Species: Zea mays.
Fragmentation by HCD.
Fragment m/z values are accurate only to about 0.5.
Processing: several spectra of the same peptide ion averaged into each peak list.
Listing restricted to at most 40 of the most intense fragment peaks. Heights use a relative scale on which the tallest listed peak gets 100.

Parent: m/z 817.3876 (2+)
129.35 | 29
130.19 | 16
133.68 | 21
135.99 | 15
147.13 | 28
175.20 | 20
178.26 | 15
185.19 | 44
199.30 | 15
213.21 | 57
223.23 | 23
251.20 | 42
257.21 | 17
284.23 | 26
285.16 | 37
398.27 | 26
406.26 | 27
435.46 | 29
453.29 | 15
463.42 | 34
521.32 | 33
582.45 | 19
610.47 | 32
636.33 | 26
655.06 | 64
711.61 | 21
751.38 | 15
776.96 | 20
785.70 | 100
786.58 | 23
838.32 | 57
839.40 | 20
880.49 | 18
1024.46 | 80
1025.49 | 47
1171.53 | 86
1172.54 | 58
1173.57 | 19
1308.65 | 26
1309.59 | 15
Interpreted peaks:
y1+ +K: 147.13
y3+ +C[+57.0215]V: 406.26
y4+ +D: 521.32
y5+ +D: 636.33
y6+ +D: 751.38
y7+ +S: 838.32
y8+ +W: 1024.46
y9+ +F: 1171.53
y10+ +H: 1308.65
y10++: 655.06
y11++ +L: 711.61
b2+ +LV: 213.21
b4+ +LH: 463.42
b5+ +F: 610.47
a2+: 185.19
a4+: 435.46
a5+: 582.45
y7+ M+1: 839.40
y8+ M+1: 1025.49
y9+ M+1: 1172.54
y10+ M+1: 1309.59
Best match: LVLHFWSDDDC[+57.0215]VK (near certain)
PTMs: carbamidomethylation on C11
Molecular formula: C74H108N18O22S
Theoretical neutral mass: 1632.7606 Da
Explained intensity: 62%
Cleavages seen: 10 of 12
Order not fixed by the main ion series: L1-V2, C11-V12